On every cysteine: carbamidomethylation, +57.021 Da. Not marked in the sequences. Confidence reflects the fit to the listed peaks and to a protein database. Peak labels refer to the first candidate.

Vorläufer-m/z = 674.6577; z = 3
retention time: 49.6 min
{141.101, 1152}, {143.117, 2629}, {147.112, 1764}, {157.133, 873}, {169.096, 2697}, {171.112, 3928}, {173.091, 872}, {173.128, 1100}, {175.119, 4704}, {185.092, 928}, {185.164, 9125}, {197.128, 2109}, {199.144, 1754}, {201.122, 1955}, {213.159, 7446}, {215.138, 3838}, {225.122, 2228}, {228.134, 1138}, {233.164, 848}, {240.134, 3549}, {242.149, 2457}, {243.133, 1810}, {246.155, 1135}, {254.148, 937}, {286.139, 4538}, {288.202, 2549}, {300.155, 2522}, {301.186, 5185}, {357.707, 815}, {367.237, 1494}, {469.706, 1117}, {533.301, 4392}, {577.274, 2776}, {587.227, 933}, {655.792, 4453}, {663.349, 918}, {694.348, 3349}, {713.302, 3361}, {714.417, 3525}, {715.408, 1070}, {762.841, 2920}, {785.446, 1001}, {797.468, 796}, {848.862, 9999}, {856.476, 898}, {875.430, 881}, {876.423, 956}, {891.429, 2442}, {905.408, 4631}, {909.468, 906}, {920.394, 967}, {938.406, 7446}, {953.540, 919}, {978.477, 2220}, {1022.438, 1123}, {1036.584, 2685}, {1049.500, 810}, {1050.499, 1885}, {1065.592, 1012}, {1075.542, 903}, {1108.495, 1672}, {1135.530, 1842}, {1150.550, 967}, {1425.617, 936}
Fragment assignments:
y_3: 301.186
b_3: 286.139
y_14++: 694.348
y_5-NH3++: 242.149
y_1: 147.112
y_11: 1075.542
Call: GDLFSDPSQGGLSCTAKPGK
Posterior probability: 90%
Modified residues: only the fixed ones
Chemical formula: C85H136N24O31S
Monoisotopic mass: 2020.9524 Da
Precursor mass error: -0.6 ppm
Backbone bonds with an ion: 5 of 19
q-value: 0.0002
Observed mass: 2020.951 Da

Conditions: Sample from Phaeocystis antarctica. The protease here was trypsin. Source instrument: Q Exactive.